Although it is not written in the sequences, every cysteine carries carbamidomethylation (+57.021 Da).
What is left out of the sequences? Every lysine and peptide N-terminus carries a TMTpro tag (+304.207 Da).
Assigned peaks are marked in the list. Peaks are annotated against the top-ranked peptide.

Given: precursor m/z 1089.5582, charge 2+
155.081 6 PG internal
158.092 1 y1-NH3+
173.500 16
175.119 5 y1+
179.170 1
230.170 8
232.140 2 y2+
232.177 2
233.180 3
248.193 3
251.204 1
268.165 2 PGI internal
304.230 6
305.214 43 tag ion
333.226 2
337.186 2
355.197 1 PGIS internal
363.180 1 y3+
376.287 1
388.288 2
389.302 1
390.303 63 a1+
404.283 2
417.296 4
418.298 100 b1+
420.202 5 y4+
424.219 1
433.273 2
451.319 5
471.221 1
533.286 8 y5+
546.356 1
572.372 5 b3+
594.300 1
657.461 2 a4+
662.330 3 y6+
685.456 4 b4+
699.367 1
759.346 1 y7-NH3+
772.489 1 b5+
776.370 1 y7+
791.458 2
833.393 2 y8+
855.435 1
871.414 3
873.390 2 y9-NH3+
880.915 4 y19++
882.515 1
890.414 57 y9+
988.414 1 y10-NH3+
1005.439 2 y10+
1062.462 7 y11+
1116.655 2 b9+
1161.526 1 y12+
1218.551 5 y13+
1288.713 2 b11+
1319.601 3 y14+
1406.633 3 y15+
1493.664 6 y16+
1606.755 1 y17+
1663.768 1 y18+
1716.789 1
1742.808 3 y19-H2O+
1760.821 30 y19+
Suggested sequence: IPGISSTGVGDGGNELGMGR
Confidence in the match: confident, 99%
Modifications: only the fixed ones | Calculated mass: 2177.1071 Da | Error: -2.4 ppm | Share of listed intensity explained: 84% | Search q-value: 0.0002 | Measured neutral mass: 2177.102 Da

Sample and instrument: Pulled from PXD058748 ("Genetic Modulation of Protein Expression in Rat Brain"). The sample derives from Rattus norvegicus. Experimental condition: material: whole brain. The peptides come from proteins digested with trypsin. How were the spectra acquired? On Orbitrap Fusion, using HCD.